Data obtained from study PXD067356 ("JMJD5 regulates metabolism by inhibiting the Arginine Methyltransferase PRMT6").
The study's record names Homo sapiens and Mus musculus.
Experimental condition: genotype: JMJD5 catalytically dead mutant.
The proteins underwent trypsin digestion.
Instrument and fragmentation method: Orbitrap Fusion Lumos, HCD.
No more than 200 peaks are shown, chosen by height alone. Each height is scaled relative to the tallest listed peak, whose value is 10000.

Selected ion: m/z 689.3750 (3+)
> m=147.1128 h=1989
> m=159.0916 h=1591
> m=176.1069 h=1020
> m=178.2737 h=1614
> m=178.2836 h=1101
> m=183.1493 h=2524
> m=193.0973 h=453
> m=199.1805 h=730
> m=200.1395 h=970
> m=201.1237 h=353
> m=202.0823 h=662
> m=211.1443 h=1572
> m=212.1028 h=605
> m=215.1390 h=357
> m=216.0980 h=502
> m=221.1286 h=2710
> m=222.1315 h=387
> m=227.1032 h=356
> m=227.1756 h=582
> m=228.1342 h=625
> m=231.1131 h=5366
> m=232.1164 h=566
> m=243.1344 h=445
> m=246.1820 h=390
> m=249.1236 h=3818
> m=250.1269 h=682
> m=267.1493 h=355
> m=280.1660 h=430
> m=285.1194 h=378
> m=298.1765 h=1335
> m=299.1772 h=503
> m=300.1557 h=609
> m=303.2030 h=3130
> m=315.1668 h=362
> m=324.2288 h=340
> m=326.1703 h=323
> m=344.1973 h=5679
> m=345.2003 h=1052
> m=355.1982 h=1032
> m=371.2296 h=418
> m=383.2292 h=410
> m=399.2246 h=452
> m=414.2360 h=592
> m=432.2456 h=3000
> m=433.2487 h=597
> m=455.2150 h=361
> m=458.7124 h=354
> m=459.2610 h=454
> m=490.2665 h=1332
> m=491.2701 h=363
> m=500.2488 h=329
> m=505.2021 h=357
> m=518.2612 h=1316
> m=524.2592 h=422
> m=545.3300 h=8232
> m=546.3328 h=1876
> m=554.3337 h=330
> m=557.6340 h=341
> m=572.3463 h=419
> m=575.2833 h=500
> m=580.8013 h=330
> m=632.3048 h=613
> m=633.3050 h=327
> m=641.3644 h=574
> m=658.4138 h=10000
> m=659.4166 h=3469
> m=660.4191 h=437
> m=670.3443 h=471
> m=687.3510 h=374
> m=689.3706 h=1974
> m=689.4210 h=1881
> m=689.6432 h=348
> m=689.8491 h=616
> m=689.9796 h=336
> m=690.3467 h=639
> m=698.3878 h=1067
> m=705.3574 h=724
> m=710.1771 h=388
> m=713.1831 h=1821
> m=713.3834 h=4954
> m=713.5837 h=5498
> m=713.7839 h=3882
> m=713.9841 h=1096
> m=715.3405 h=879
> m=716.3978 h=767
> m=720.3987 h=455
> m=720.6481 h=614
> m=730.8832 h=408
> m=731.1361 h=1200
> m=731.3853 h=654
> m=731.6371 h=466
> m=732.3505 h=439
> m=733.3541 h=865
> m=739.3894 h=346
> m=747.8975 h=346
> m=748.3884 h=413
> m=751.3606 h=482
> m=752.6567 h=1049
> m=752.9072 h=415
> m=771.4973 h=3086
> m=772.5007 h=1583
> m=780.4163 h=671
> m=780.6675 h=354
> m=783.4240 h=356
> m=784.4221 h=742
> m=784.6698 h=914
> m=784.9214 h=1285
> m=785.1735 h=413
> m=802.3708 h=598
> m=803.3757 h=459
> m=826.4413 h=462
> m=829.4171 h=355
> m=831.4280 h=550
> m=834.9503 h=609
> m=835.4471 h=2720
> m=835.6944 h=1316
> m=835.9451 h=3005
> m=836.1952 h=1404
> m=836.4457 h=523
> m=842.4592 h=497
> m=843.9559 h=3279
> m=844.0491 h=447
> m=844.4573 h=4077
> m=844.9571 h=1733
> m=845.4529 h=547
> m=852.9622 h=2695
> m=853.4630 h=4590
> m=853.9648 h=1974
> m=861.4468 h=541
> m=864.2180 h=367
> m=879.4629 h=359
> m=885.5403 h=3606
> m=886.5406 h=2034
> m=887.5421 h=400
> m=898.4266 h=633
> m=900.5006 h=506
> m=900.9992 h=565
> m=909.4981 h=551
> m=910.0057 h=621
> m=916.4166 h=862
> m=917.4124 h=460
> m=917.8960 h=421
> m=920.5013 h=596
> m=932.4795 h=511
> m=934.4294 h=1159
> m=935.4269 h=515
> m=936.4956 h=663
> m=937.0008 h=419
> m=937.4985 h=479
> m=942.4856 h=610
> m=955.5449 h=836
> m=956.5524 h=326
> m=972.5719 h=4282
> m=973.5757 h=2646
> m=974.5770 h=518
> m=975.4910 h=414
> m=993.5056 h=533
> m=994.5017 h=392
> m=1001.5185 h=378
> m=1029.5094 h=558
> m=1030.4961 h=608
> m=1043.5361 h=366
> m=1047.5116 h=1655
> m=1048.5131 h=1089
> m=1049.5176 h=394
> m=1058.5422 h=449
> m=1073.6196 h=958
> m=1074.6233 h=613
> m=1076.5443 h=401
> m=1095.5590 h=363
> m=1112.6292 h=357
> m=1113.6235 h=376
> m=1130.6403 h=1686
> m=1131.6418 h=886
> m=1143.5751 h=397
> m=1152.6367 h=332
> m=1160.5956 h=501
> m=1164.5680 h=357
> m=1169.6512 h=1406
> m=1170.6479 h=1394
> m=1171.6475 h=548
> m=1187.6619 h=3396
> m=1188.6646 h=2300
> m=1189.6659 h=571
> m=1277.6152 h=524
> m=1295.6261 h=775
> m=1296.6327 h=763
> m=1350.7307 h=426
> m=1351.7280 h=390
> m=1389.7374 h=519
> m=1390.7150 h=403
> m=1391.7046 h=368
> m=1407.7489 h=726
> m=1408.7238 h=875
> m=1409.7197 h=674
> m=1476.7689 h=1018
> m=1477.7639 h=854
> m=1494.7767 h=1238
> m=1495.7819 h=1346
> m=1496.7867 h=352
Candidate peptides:
- FTIPLSGYGGTSNLILEGVK, 99%
Matched intensity: 64%
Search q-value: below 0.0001
Taxon: Homo sapiens
Peak identities: y1 147.1128; y2 246.1820; y3 303.2030; y4 432.2456; y5 545.3300; y6 658.4138; y7 771.4973; y8 885.5403; y9 972.5719; y10 1073.6196; y11 1130.6403; y12 1187.6619; y13 1350.7307; y14 1407.7489; y15 1494.7767; y15++ 747.8975; y17++ 852.9622; y18++ 909.4981; b2 249.1236; b4 459.2610; b5 572.3463; b7 716.3978; b8 879.4629; b10 993.5056; b13 1295.6261; b14 1408.7238; y4-H2O 414.2360; y9-NH3 955.5449; y11-H2O 1112.6292; y11-NH3 1113.6235; y12-H2O 1169.6512; y14-H2O 1389.7374; y15-H2O 1476.7689; y17-H2O++ 843.9559; y18-H2O++ 900.5006; b2-H2O 231.1131; b3-H2O 344.1973; b5-H2O 554.3337; b6-H2O 641.3644; b7-H2O 698.3878; b8-H2O 861.4468; b10-H2O 975.4910; b11-H2O 1076.5443; b13-H2O 1277.6152; a2 221.1286; internal IP-CO 183.1493; internal LI-CO 199.1805; internal NL-CO 200.1395; internal LS 201.1237; internal SN 202.0823; internal IP 211.1443; internal TI 215.1390; internal GGT 216.0980; internal LI 227.1756; internal NL 228.1342; internal LE 243.1344; internal PLS-H2O 280.1660; internal PLS 298.1765; internal LEG 300.1557; internal SNL 315.1668; internal IPL 324.2288; internal PLSG 355.1982; internal LEGV 399.2246; internal PLSGY 518.2612; internal PLSGYG 575.2833; a2 iso1 222.1315; b2-H2O iso1 232.1164; b2 iso1 250.1269; internal PLS iso1 299.1772; b3-H2O iso1 345.2003; y4 iso1 433.2487; y5 iso1 546.3328; y6 iso1 659.4166; y6 iso2 660.4191; y7 iso1 772.5007; y17-H2O++ iso1 844.4573; y17-H2O++ iso2 844.9571; y17-H2O++ iso3 845.4529; y17++ iso1 853.4630; y17++ iso2 853.9648; y8 iso1 886.5406; y8 iso2 887.5421; y18-H2O++ iso1 900.9992; y18++ iso1 910.0057; y9-NH3 iso1 956.5524; y9 iso1 973.5757; y9 iso2 974.5770; b10 iso1 994.5017; y10 iso1 1074.6233; y11 iso1 1131.6418; y12-H2O iso1 1170.6479; y12-H2O iso2 1171.6475; y12 iso1 1188.6646; y12 iso2 1189.6659; b13 iso1 1296.6327; y13 iso1 1351.7280; b14 iso1 1409.7197; y15-H2O iso1 1477.7639; y15 iso1 1495.7819; y15 iso2 1496.7867